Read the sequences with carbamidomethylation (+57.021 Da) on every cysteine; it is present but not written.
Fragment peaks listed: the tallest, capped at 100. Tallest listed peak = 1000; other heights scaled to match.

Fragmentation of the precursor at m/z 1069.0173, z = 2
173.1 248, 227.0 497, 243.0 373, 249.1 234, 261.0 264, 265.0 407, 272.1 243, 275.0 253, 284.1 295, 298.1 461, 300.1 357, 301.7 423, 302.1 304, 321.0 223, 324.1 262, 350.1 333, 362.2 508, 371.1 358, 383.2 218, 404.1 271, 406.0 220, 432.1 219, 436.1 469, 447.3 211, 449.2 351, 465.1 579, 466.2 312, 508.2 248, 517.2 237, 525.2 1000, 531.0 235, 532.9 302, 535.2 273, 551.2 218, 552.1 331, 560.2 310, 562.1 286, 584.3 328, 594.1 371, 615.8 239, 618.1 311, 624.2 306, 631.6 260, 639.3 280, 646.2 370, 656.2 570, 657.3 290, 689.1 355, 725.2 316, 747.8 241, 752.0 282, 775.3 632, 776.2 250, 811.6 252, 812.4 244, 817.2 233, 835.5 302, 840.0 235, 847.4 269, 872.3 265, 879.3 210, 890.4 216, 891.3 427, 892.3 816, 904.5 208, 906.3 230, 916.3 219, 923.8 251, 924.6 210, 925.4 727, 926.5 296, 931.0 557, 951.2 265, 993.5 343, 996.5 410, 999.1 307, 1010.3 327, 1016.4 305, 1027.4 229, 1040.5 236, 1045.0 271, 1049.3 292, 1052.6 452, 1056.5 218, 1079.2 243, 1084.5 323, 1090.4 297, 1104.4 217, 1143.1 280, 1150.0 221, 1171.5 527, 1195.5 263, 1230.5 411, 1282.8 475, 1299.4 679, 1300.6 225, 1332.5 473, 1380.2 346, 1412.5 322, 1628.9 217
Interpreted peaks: 525.2 = y4, 925.4 = b8, 1299.4 = y11, 465.1 = b4, 362.2 = y3, 1084.5 = y9, 1412.5 = y12, 725.2 = b6, 560.2 = b5-H2O, 302.1 = b3, 926.5 = b8 isotope, 284.1 = b3-H2O, 261.0 = y2, 1195.5 = y10-NH3, 508.2 = y4-NH3, 173.1 = b2, 1027.4 = y8, 1300.6 = y11 isotope, 447.3 = b4-H2O
Matches:
* TAEYLFLSQGCTQIYTNK, probability 0.99
Mods: only the fixed ones
Chemical formula: C95H145N23O31S
Cleavages seen: 11 of 17
From protein: AMP-dependent synthetase and ligase (Tery_1829, Q114I9)
Measured neutral mass: 2136.020 Da

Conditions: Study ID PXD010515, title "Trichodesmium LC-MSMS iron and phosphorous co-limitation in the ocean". In terms of species, the sample is from Trichodesmium erythraeum IMS101. Recorded for this sample: strain: IMS101. Proteins were cut into peptides with trypsin. Measurements were performed with Orbitrap Fusion as the instrument. Fragment tolerance: 0.5 m/z.